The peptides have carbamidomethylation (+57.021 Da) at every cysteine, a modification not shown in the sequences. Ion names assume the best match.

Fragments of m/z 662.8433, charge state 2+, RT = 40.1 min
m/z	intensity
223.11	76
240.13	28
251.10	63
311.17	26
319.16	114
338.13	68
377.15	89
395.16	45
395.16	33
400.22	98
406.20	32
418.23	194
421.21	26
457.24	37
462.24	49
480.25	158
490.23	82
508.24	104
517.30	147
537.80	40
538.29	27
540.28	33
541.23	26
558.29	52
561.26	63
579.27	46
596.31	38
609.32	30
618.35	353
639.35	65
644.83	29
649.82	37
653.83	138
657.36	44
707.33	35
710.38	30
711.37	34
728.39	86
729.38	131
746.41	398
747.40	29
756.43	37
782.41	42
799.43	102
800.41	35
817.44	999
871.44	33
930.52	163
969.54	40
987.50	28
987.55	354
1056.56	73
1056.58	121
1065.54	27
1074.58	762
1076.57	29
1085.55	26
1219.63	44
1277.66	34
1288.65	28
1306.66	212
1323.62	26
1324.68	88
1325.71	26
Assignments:
* 223.11 = a2
* 251.10 = b2
* 319.16 = y3
* 338.13 = b3
* 377.15 = b4-18
* 395.16 = b4
* 400.22 = y4-18
* 418.23 = y4
* 421.21 = int YSGL
* 480.25 = a5
* 490.23 = b5-18
* 508.24 = b5
* 517.30 = y5
* 537.80 = y11(2+)
* 561.26 = b6-18
* 579.27 = b6
* 618.35 = y6
* 653.83 = parent-18(2+)
* 707.33 = b7
* 728.39 = y7-18
* 729.38 = y7-17
* 746.41 = y7
* 799.43 = y8-18
* 800.41 = y8-17
* 817.44 = y8
* 930.52 = y9
* 969.54 = y10-18
* 987.55 = y10
* 1056.58 = y11-18
* 1074.58 = y11
* 1219.63 = y12-18
* 1324.68 = parent
Hits:
1. SYSGLAQTVVDGK (prob. 99%)
Elemental formula: C57H93N15O21; Monoisotopic mass: 1323.6670 Da; Intensity explained: 80%; Bonds covered: 9 of 12; Residues whose order the peaks leave open: S1-Y2, D11-K13

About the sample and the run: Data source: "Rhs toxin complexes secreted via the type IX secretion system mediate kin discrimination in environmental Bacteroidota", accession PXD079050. The sample material stems from Chryseobacterium nematophagum. The sample: material: culture supernatant (secreted proteins); genotype: wild type; time: overnight culture; extract: TCA precipitation. Proteolysis was carried out with trypsin. The measurements were made on timsTOF HT.